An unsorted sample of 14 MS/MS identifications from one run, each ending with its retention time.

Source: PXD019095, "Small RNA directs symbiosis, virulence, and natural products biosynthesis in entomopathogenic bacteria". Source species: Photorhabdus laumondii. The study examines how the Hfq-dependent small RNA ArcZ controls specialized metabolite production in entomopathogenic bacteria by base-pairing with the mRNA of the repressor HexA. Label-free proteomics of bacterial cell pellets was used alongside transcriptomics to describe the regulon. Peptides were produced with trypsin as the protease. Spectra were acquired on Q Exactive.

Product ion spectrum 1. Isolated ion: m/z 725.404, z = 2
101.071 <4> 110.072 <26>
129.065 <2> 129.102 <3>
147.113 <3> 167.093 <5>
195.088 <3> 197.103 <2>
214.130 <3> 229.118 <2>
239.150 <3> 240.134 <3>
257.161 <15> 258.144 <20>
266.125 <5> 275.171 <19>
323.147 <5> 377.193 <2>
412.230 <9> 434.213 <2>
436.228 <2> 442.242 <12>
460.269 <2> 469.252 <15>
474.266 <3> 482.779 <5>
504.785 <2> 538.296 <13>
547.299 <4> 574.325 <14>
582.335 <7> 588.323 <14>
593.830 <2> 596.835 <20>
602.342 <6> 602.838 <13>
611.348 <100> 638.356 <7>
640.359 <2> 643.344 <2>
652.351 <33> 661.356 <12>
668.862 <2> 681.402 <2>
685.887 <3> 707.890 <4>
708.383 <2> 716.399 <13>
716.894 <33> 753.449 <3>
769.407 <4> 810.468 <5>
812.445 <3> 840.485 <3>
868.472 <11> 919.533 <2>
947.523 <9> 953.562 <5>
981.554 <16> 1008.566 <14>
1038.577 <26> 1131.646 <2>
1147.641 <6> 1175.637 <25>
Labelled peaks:
611.348,y11++
652.351,b12++
716.894,p-NH3++
1038.577,b10
110.072,imm. H
1175.637,b11
258.144,a3
275.171,y2
981.554,b9
257.161,y2-H2O
469.252,y4
588.323,b11++
574.325,y10-NH3++
1008.566,y9
716.399,p-H2O++
602.838,y11-NH3++
442.242,b4
868.472,b8
412.230,y3
582.335,y5
1147.641,y10-NH3
953.562,a9
266.125,int(HQ)
167.093,int(GH-CO)
323.147,int(GHQ)
769.407,b7
101.071,imm. Q
195.088,int(GH)
214.130,int(GR)
129.102,y1-H2O
840.485,a8
147.113,y1
812.445,y7
643.344,b12-H2O++
504.785,y9++
681.402,y6
436.228,int(IGHQ)
229.118,b2
668.862,y12++
Best hit: IDGRPVMVIGHQK - secure
Eluted at 20.9 min

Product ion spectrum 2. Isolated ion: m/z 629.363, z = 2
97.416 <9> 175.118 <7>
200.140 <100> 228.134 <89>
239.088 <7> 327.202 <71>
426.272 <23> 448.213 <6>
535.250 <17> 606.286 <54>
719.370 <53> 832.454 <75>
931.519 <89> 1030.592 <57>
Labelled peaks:
200.140,a2
228.134,b2
931.519,y9
832.454,y8
327.202,b3
1030.592,y10
606.286,y6
719.370,y7
426.272,b4
535.250,y5
175.118,y1
448.213,y4
Best hit: NIVVILASSGER - secure
Eluted at 91.6 min

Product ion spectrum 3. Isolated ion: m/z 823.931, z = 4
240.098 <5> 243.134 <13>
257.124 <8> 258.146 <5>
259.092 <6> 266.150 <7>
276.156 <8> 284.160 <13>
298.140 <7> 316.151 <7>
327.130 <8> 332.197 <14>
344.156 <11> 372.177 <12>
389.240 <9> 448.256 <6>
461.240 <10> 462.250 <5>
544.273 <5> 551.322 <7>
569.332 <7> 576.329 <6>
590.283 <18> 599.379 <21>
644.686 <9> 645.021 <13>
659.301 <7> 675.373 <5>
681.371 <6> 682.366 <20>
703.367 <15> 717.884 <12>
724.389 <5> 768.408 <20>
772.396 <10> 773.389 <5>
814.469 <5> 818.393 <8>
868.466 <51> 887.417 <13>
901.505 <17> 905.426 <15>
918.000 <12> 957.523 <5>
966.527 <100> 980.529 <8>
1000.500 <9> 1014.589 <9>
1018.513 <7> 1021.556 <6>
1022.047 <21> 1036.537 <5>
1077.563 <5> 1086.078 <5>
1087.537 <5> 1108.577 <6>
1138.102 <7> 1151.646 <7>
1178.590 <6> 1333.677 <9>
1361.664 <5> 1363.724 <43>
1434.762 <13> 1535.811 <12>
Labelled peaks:
966.527,y18++
868.466,y16++
1363.724,y12
1022.047,y19-NH3++
599.379,y5
768.408,y14++
682.366,y12++
590.283,b5
901.505,y8
905.426,b8
703.367,b6
332.197,b3
1434.762,y13
645.021,y18+++ M+1
284.160,int(PVS)
887.417,b8-H2O
243.134,int(LE)
372.177,int(LEE)
918.000,y17++
1535.811,y14
717.884,y13++
344.156,int(SQQ)
461.240,b4
389.240,y3
644.686,y18+++
1014.589,y9
1333.677,a12
1000.500,b9-H2O
818.393,b7
276.156,y2
257.124,int(QQ)
1018.513,b9
1138.102,y21++
316.151,int(IDS)
298.140,int(IDS-H2O)
266.150,int(PVS-H2O)
569.332,int(PVSITA)
1151.646,y10
1021.556,y19-H2O++
259.092,int(EE)
576.329,y10++
814.469,y7
258.146,y2-H2O
1087.537,b10-H2O
675.373,a6
1086.078,y20-NH3++
957.523,y18-H2O++
1361.664,b12
462.250,b4 M+1
Best hit: AFLEEIDSLSQQPVSITAPDHLSSQPLLEK - secure
Eluted at 66.6 min

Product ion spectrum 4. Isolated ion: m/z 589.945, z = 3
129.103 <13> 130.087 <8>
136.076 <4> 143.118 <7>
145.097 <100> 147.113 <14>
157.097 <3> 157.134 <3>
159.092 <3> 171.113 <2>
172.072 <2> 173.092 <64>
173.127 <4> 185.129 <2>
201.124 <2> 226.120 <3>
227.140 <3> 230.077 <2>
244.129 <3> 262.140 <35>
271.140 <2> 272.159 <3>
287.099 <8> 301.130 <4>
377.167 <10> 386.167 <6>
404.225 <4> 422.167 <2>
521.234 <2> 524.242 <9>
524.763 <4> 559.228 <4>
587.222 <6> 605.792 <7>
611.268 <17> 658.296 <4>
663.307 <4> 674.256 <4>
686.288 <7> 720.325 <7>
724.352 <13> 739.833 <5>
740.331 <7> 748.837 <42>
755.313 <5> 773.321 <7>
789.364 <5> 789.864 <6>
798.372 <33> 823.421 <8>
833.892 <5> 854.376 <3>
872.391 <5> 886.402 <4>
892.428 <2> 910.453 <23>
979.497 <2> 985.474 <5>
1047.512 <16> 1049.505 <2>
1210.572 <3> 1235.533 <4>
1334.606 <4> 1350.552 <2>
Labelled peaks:
145.097,a2
173.092,b2
748.837,y13++
262.140,y2
798.372,y14++
910.453,y8
611.268,y5
1047.512,y9
147.113,y1
724.352,y6
129.103,y1-H2O
377.167,y3
287.099,int(GND)
823.421,y7
130.087,y1-NH3
740.331,y13-NH3++
720.325,y12++
143.118,int(AV-CO)
605.792,y10++
789.864,y14-NH3++
386.167,int(VGND)
739.833,y13-H2O++
789.364,y14-H2O++
833.892,y15++
301.130,int(YH)
136.076,imm. Y
173.127,int(LS-CO)
663.307,y11++
1210.572,y10
272.159,b3
157.097,int(VG)
244.129,y2-H2O
201.124,int(LS)
171.113,int(AV)
230.077,int(ND)
172.072,int(GN)
271.140,int(VGN)
Best hit: TAVGNDYHSVLSFDDK - secure
Eluted at 36.9 min

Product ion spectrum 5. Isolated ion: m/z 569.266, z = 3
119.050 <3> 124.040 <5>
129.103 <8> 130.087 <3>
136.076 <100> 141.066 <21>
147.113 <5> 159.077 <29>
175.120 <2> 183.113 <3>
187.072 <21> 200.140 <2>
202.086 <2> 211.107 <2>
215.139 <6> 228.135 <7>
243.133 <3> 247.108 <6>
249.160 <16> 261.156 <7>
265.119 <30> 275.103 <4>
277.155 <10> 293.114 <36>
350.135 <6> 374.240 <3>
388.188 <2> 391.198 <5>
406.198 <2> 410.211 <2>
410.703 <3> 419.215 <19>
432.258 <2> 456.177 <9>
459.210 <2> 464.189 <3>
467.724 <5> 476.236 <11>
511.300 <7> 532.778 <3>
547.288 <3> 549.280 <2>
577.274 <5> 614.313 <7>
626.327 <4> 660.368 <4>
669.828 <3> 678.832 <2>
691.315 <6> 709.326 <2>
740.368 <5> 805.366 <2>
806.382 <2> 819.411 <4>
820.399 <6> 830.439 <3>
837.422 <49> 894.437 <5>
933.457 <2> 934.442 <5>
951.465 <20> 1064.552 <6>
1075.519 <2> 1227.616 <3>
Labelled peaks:
136.076,imm. Y
837.422,y7
293.114,int(EY)
265.119,int(EY-CO)
159.077,a2
187.072,b2
951.465,y8
419.215,y7++
249.160,int(YL-CO)
476.236,y8++
277.155,int(YL)
456.177,int(YEY)
129.103,y1-H2O
511.300,y4
228.135,int(LN)
614.313,y10++
261.156,y2
691.315,int(PNDHLN)
1064.552,y9
820.399,y7-NH3
350.135,b3
391.198,int(YLN)
577.274,int(PNDHL)
934.442,y8-NH3
147.113,y1
467.724,y8-NH3++
740.368,y6
819.411,y7-H2O
275.103,int(EY-H2O)
626.327,y5
464.189,int(PNDH)
130.087,y1-NH3
1227.616,y10
532.778,y9++
410.703,y7-NH3++
669.828,y11-H2O++
374.240,y3
388.188,int(EYL-H2O)
678.832,y11++
406.198,int(EYL)
933.457,y8-H2O
410.211,y7-H2O++
200.140,int(LN-CO)
Best hit: GEYEYLNPNDHLNK - secure
Eluted at 26.9 min

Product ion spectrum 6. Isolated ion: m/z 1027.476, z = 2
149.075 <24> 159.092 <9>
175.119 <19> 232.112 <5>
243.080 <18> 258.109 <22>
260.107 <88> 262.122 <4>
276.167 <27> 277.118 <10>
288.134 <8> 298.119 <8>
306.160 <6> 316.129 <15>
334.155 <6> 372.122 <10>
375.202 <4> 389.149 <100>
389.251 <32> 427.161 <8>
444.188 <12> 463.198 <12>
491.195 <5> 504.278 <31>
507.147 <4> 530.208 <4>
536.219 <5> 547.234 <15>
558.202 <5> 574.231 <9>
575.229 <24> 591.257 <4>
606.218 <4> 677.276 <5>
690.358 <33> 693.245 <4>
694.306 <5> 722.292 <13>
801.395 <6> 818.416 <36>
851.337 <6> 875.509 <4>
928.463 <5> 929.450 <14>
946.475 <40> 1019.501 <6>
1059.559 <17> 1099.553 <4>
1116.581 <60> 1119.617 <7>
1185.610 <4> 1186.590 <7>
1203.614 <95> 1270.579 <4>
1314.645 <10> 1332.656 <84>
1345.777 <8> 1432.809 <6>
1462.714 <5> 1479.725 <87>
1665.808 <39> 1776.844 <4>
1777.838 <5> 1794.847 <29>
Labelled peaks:
389.149,b3
1203.614,y10
260.107,b2
1479.725,y12
1332.656,y11
1116.581,y9
946.475,y7
1665.808,y13
818.416,y6
690.358,y5
389.251,y3
504.278,y4
1794.847,y14
276.167,y2
575.229,b4
258.109,int(QE)
175.119,y1
243.080,b2-NH3
1059.559,y8
316.129,int(EW)
547.234,a4
929.450,y7-NH3
722.292,b5
463.198,int(EWF)
444.188,int(QEW)
277.118,int(FE)
1314.645,y11-H2O
372.122,b3-NH3
159.092,imm. W
288.134,int(EW-CO)
298.119,int(EW-H2O)
1186.590,y10-NH3
334.155,int(WF)
306.160,int(WF-CO)
851.337,b6
801.395,y6-NH3
558.202,b4-NH3
1777.838,y14-H2O M+1
694.306,a5
928.463,y7-H2O
232.112,a2
591.257,int(QEWF)
1776.844,y14-H2O
1099.553,y9-NH3
1185.610,y10-H2O
Best hit: MQEWFESGLQQWDITR - secure
Eluted at 66.2 min

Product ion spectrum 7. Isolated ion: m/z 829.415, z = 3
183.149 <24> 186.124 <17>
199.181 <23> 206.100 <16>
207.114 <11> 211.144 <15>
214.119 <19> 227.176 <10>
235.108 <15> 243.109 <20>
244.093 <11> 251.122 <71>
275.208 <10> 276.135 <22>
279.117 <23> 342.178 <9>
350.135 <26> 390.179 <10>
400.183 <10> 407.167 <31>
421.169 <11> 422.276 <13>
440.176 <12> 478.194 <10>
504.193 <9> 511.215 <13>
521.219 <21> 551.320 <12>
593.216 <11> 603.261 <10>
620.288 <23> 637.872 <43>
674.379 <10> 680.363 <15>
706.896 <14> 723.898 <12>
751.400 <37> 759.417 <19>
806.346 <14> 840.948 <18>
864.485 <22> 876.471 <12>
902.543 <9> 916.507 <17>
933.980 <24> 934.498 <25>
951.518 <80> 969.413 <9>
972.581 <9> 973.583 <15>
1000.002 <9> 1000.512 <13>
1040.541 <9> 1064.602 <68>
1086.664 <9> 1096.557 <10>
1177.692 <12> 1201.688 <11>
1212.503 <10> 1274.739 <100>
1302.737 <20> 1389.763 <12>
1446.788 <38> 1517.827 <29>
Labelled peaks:
1274.739,y11
951.518,y8
251.122,a2
1064.602,y9
637.872,y11++
1446.788,y13
751.400,y6
1517.827,y14
350.135,int(DAY)
934.498,y8-NH3
183.149,int(PI-CO)
933.980,y17++
279.117,b2
199.181,int(IL-CO)
620.288,b5
276.135,int(FQ)
864.485,y7
521.219,b4
243.109,int(QN)
759.417,y14++
214.119,int(NV)
840.948,y15++
186.124,int(NV-CO)
235.108,int(AY)
211.144,int(PI)
680.363,y5
806.346,b7
422.276,y3
1177.692,y10
723.898,y13++
1389.763,y12
876.471,y16++
551.320,y4
421.169,int(DAYA)
244.093,int(AGD)
207.114,int(AY-CO)
1212.503,b11
390.179,int(FQN)
227.176,int(IL)
400.183,int(NVDA)
603.261,b5-NH3
275.208,y2
969.413,b8
1040.541,y19++
342.178,int(QNV)
504.193,b4-NH3
Best hit: MFQNVDAYAGDPILSLAEEFKK - secure
Eluted at 71.5 min

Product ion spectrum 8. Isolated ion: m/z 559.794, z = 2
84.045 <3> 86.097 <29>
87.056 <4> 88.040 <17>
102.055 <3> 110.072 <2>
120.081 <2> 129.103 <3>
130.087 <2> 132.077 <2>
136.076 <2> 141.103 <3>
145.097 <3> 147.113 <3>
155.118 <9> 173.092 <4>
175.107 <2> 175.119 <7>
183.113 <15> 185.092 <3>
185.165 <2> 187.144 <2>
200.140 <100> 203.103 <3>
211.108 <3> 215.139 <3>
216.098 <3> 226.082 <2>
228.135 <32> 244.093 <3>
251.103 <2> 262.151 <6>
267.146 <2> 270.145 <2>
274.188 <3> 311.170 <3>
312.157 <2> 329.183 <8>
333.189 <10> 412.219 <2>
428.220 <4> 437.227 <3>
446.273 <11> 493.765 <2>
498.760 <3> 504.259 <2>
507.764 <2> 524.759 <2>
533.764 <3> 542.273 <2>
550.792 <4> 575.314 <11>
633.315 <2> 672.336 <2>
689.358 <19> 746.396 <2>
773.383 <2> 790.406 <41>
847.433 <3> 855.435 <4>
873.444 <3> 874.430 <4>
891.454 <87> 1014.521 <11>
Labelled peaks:
200.140,a2
891.454,y8
790.406,y7
228.135,b2
86.097,imm. L/I
689.358,y6
446.273,y4
575.314,y5
333.189,y3
329.183,b3
175.119,y1
262.151,y2
87.056,a1
428.220,int(NELA)
550.792,p-H2O++
874.430,y8-NH3
185.092,int(TT-H2O)
102.055,imm. E
311.170,b3-H2O
873.444,y8-H2O
84.045,imm. E-H2O
244.093,int(NE)
211.108,b2-NH3
203.103,int(TT)
437.227,y8-H2O++
215.139,int(LT)
216.098,int(TN)
312.157,b3-NH3
226.082,int(NE-H2O)
773.383,y7-NH3
187.144,int(LT-CO)
493.765,y9-H2O++
412.219,b4-H2O
672.336,y6-NH3
175.107,int(TT-CO)
Best hit: NLTTNELASR - secure
Eluted at 21.2 min

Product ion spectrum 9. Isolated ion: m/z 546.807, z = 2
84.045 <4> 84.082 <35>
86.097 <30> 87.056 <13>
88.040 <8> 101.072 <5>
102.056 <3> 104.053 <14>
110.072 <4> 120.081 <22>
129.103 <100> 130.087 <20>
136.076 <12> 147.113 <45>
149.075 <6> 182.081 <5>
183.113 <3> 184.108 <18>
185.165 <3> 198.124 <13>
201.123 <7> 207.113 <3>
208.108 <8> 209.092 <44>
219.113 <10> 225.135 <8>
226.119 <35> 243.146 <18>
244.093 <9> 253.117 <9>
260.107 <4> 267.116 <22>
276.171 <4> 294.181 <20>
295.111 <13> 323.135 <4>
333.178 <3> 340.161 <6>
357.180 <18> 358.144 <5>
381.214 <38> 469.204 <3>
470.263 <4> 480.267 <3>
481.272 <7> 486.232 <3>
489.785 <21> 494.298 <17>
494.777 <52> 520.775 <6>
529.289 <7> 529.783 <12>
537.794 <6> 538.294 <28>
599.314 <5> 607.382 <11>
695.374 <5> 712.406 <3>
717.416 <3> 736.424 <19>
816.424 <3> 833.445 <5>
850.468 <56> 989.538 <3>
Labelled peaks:
129.103,y1-H2O
850.468,y7
147.113,y1
381.214,y3
226.119,b2-NH3
84.082,imm. K-NH3
86.097,imm. L/I
538.294,p-NH3++
120.081,imm. F
489.785,y8++
130.087,y1-NH3
294.181,y2
736.424,y6
357.180,int(NEI)
243.146,b2
494.298,y4
87.056,a1
607.382,y5
244.093,int(NE)
225.135,b2-H2O
201.123,int(IS)
481.272,y8-NH3++
340.161,b3-NH3
599.314,b5
833.445,y7-NH3
695.374,b6-NH3
276.171,y2-H2O
84.045,imm. E-H2O
470.263,int(NEII)
183.113,int(IS-H2O)
486.232,b4
712.406,b6
102.056,imm. E
469.204,b4-NH3
Best hit: NKNEIISFK - secure
Eluted at 24.4 min

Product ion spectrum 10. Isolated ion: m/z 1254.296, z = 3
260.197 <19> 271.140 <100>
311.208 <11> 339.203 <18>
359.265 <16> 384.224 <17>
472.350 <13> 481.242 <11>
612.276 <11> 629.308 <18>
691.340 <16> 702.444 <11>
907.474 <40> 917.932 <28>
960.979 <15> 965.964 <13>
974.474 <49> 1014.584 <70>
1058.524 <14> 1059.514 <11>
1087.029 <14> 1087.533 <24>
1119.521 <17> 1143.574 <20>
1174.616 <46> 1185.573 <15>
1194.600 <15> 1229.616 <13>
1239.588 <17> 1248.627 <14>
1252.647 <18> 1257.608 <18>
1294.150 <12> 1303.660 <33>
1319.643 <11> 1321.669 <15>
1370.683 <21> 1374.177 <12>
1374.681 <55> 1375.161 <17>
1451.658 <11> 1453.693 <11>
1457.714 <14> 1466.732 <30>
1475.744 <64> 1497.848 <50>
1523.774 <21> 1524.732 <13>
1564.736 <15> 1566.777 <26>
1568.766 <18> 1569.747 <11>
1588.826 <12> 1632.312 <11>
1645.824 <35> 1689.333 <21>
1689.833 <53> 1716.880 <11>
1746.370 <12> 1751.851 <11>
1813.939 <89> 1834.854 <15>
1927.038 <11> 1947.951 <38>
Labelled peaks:
271.140,b3
1813.939,y17
1014.584,y9
1475.744,y13
1689.833,y31++ M+1
974.474,b18++
1174.616,y10
907.474,y17++
1947.951,b18
1303.660,y11
1466.732,y27++
917.932,b17++
1566.777,y29++
1087.533,b21++ M+1
1689.333,y31++
1143.574,b22++
260.197,y2
1252.647,y23++
1568.766,b15
629.308,b6
339.203,int(LPAG)
1257.608,b12
384.224,b4
1239.588,b12-H2O
359.265,y3
691.340,int(PVDHEL)
1185.573,b23-NH3++
1834.854,b17
1087.029,b21++
1248.627,p-NH3+++
1058.524,b20++
1229.616,b24++
965.964,b18-NH3++
472.350,y4
1588.826,y14
1927.038,y18
481.242,b5-NH3
1632.312,y30++
702.444,y6
1569.747,b15 M+1
1716.880,y16
612.276,b6-NH3
Best hit: GNVINMSLGFSHPVDHELPAGITAEC[Carbamidomethyl]PSQTEIVLK - secure
Eluted at 59.2 min

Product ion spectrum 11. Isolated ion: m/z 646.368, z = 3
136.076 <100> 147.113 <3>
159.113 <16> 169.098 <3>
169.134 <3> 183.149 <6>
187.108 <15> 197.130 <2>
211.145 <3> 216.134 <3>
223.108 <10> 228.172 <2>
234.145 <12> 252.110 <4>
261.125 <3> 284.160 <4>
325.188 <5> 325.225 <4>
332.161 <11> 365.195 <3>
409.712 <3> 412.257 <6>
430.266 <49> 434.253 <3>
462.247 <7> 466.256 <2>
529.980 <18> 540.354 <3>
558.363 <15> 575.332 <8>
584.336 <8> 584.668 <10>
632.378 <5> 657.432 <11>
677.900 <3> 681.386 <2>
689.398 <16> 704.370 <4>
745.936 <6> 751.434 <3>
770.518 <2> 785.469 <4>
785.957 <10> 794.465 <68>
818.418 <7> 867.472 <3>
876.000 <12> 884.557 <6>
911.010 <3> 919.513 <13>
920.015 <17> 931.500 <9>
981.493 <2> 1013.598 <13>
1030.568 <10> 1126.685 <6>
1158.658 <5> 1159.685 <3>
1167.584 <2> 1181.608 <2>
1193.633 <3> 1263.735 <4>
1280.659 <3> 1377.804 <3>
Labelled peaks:
136.076,imm. Y
794.465,y14++
430.266,y4
529.980,y14+++
920.015,y16++ M+1
689.398,y12++
159.113,a2
187.108,b2
558.363,y5
1013.598,y9
919.513,y16++
234.145,y2
876.000,y15++
657.432,y6
332.161,b3-H2O
584.668,y15+++ M+1
785.957,y14-NH3++
584.336,y15+++
575.332,int(PINHI)
462.247,int(PINH)
1126.685,y10
183.149,int(PI-CO)
884.557,y8
745.936,y13++
412.257,y4-H2O
325.188,int(PIN)
632.378,y11++
1263.735,y11
785.469,y14-H2O++
704.370,int(PINHIE)
325.225,int(VKP)
252.110,int(NH)
284.160,int(PVS)
216.134,y2-H2O
911.010,y16-NH3++
1280.659,b11
540.354,y5-H2O
169.098,b2-H2O
365.195,int(INH)
147.113,y1
261.125,int(YP)
169.134,int(PV-CO)
211.145,int(PI)
197.130,int(PV)
770.518,y7
1167.584,b10
228.172,int(VK)
Best hit: VSYPINHIENIVKPVSK - secure
Eluted at 39.4 min

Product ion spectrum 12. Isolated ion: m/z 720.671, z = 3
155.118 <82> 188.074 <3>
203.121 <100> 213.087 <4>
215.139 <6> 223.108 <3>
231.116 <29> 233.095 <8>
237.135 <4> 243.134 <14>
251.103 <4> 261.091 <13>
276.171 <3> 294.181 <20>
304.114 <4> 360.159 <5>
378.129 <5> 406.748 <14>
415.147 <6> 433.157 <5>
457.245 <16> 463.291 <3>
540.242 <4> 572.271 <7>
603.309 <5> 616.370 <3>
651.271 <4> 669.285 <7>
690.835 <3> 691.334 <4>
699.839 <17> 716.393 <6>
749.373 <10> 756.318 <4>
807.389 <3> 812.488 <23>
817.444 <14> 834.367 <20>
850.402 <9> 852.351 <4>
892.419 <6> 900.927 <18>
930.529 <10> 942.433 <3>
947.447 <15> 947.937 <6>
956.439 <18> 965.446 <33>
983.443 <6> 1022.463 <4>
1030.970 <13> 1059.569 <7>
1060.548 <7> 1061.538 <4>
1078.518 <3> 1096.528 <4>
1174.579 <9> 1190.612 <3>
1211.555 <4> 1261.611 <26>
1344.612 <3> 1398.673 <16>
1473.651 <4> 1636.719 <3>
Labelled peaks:
203.121,a2
965.446,y16++
231.116,b2
1261.611,y10
834.367,y6
294.181,y2
956.439,y16-H2O++
900.927,y15++
699.839,y11++
457.245,y3
1398.673,y11
947.447,y7
1030.970,y17++
261.091,int(ME)
749.373,y12++
850.402,y14++
1174.579,y9
233.095,int(ME-CO)
572.271,y4
892.419,y15-NH3++
378.129,int(DFD)
433.157,int(ETSD)
360.159,b3
237.135,int(VH)
304.114,int(TSD)
1022.463,y17-NH3++
691.334,y11-H2O++ M+1
276.171,y2-H2O
690.835,y11-H2O++
Best hit: VMETSDVHSNLIDFDYFK - secure
Eluted at 56.0 min

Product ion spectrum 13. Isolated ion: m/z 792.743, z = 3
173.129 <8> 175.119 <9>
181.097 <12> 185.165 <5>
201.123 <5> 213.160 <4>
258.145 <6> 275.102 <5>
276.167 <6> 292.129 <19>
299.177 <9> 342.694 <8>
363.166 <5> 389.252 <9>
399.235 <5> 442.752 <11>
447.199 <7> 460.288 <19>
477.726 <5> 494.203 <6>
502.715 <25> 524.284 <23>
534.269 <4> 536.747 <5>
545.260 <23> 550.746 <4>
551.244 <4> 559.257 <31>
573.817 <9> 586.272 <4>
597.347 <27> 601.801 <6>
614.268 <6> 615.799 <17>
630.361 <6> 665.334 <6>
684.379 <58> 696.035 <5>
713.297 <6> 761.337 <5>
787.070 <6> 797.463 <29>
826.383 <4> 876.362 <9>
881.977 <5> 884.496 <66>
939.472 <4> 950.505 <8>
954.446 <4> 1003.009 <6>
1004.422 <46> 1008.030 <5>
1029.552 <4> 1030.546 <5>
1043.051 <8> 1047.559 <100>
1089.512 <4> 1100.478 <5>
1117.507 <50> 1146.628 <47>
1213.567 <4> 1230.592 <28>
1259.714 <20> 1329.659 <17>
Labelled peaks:
1047.559,y9
884.496,y8
684.379,y6
1117.507,b9
1146.628,y10
1004.422,b8
559.257,b9++
797.463,y7
1230.592,b10
597.347,y5
502.715,b8++
524.284,y9++
1259.714,y11
460.288,y4
292.129,b2
615.799,b10++
1329.659,b11
442.752,y8++
573.817,y10++
175.119,y1
876.362,b7
299.177,y5++
389.252,y3
342.694,y6++
173.129,int(SL-CO)
950.505,y16++
1043.051,y18++
665.334,b11++
276.167,y2
787.070,p-NH3+++
614.268,b5
494.203,b8-NH3++
630.361,y11++
201.123,int(SL)
1100.478,b9-NH3
399.235,y7++
363.166,b3
761.337,b6
185.165,int(LV-CO)
881.977,y15++
1030.546,y9-H2O M+1
275.102,b2-NH3
586.272,a5
1089.512,a9
551.244,b9-NH3++ M+1
1213.567,b10-NH3
550.746,b9-NH3++
1029.552,y9-H2O
213.160,int(LV)
Best hit: YQANHFDQILVYSLSHAITR - secure
Eluted at 65.9 min

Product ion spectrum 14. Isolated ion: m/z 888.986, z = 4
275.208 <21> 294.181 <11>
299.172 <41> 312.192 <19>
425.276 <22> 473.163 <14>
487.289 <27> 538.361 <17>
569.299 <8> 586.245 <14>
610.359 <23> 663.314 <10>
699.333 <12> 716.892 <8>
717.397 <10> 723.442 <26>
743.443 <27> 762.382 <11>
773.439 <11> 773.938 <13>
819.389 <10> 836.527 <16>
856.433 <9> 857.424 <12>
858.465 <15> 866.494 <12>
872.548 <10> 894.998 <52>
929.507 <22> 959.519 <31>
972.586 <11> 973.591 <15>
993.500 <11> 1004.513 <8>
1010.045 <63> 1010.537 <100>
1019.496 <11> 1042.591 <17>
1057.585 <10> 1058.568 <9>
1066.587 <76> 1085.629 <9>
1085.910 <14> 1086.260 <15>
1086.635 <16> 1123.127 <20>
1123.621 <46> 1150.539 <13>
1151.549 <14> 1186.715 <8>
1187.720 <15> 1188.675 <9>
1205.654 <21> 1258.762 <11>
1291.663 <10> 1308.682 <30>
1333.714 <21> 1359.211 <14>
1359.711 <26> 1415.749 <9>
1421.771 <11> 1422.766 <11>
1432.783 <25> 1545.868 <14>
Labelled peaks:
1010.537,y18++ M+1
1066.587,y19++
1010.045,y18++
894.998,y16++
1123.621,y20++ M+1
299.172,b3
959.519,y17++
1308.682,b12
487.289,y4
743.443,y6
723.442,b7
1359.711,y24++ M+1
1432.783,y12
610.359,b6
929.507,y8
425.276,int(IPTL)
275.208,y2
1333.714,y11
1205.654,y10
1123.127,y20++
312.192,int(IPT)
1042.591,y9
538.361,int(PTLLL)
836.527,b8
858.465,y7
1545.868,y13
473.163,int(DNNE)
1359.211,y24++
773.938,y13++ M+1
866.494,y15++
1422.766,b13 M+1
294.181,int(IPT-H2O)
773.439,y13++
1421.771,b13
1291.663,b12-NH3
717.397,y12++ M+1
1057.585,y19-H2O++
1415.749,y25++
716.892,y12++
Best hit: GQIPTLLLDNNEILTEGSVIVQYIADQKPDKK - secure
Eluted at 78.3 min